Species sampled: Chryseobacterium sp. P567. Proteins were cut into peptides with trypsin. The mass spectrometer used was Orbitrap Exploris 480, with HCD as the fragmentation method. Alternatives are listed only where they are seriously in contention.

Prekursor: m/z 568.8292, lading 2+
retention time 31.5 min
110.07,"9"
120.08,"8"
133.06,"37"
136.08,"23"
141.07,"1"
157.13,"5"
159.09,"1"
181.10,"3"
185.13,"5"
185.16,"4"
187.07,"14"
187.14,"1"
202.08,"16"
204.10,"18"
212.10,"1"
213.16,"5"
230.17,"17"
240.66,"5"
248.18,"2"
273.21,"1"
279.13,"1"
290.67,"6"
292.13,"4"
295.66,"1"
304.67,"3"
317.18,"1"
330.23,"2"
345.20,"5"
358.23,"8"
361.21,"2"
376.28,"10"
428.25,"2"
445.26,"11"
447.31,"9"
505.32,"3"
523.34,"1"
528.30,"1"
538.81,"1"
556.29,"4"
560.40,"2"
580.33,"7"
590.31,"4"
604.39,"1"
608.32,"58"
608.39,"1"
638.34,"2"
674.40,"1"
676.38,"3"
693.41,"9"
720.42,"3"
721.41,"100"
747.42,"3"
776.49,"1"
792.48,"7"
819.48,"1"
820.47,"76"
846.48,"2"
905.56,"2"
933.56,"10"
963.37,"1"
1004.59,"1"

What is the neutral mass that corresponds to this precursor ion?
The neutral mass is 1135.644 Da, from (m/z − 1.00728) × 2.

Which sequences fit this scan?
1. (+229.16)-QSYIVLAN - 99%

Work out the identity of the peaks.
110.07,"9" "?"
120.08,"8" "?"
133.06,"37" "y1"
136.08,"23" "immonium Y"
141.07,"1" "?"
157.13,"5" "int(LA-CO)"
159.09,"1" "?"
181.10,"3" "?"
185.13,"5" "int(LA)"
185.16,"4" "int(IV-CO)"
187.07,"14" "y2-NH3"
187.14,"1" "?"
202.08,"16" "?"
204.10,"18" "y2"
212.10,"1" "?"
213.16,"5" "int(IV)"
230.17,"17" "cleaved tag"
240.66,"5" "?"
248.18,"2" "?"
273.21,"1" "?"
279.13,"1" "?"
290.67,"6" "?"
292.13,"4" "?"
295.66,"1" "?"
304.67,"3" "?"
317.18,"1" "y3"
330.23,"2" "a1"
345.20,"5" "?"
358.23,"8" "b1"
361.21,"2" "?"
376.28,"10" "?"
428.25,"2" "?"
445.26,"11" "b2"
447.31,"9" "?"
505.32,"3" "?"
523.34,"1" "?"
528.30,"1" "?"
538.81,"1" "?"
556.29,"4" "?"
560.40,"2" "?"
580.33,"7" "a3"
590.31,"4" "b3-H2O"
604.39,"1" "?"
608.32,"58" "b3"
608.39,"1" "?"
638.34,"2" "?"
674.40,"1" "?"
676.38,"3" "?"
693.41,"9" "a4"
720.42,"3" "?"
721.41,"100" "b4"
747.42,"3" "?"
776.49,"1" "?"
792.48,"7" "a5"
819.48,"1" "?"
820.47,"76" "b5"
846.48,"2" "?"
905.56,"2" "a6"
933.56,"10" "b6"
963.37,"1" "?"
1004.59,"1" "b7"

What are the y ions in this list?
y1, y2 and y3.

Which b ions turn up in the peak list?
b1, b2, b3, b4, b5, b6 and b7.

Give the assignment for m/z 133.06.
Assignment for m/z 133.06: y1, i.e. the last residue (N), charge 1+.

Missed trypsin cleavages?
None present.